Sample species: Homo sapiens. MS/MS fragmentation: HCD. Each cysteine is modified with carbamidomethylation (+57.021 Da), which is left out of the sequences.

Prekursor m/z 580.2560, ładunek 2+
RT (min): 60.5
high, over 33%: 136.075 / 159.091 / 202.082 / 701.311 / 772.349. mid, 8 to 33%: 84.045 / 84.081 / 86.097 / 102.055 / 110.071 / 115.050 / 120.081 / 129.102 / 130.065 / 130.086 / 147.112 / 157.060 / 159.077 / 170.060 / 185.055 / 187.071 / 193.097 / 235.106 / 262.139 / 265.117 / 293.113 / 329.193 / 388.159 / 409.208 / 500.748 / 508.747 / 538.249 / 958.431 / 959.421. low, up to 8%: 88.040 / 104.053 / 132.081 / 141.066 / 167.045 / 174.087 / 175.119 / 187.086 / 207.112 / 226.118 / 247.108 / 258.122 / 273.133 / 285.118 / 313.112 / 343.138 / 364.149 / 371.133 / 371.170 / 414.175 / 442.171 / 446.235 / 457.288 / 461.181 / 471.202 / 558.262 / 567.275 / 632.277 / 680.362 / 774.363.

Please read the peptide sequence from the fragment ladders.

The precursor appears at m/z 580.2560 with charge 2+; its neutral mass is 1158.497 Da.

y series, C-terminal residue first, counted from water plus a proton (19.018):
y1 147.112: +128.094 = K
y2 262.139: +115.027 = D
y3 409.208: +147.069 = F
y4 538.249: +129.041 = E
y5 701.311: +163.062 = Y
y6 772.349: +71.038 = A
y7 958.431: +186.082 = W
MH+ exceeds the last y ion by 201.07, corresponding to a gap (could be N + S, in either order)

b-ion series, N-terminus onward, starting at 1.007 (a proton):
b2 202.082: +201.075 = a gap (could be N + S, in either order)
b3 388.159: +186.077 = W

So far the sequence reads <gap 201.075>WAYEFDK, with masses in place of the unread parts.

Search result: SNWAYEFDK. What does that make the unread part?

201.075 Da is SN, whose residues add up to 201.075.
Calculated mass 1158.498 Da; observed 1158.497 Da.

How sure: high, 99%
Fragment matches:
  84.045 immonium E-H2O
  84.081 immonium K-NH3
  88.040 immonium D
  102.055 immonium E
  120.081 immonium F
  129.102 y1-H2O
  130.086 y1-NH3
  136.075 immonium Y
  147.112 y1
  159.091 immonium W
  174.087 a2
  185.055 b2-NH3
  202.082 b2
  207.112 internal AY-CO
  235.106 internal AY
  258.122 internal WA
  262.139 y2
  265.117 internal YE-CO
  293.113 internal YE
  364.149 internal AYE
  371.133 b3-NH3
  388.159 b3
  409.208 y3
  442.171 b4-NH3
  471.202 y7-NH3^2
  538.249 y4
  701.311 y5
  772.349 y6
  958.431 y7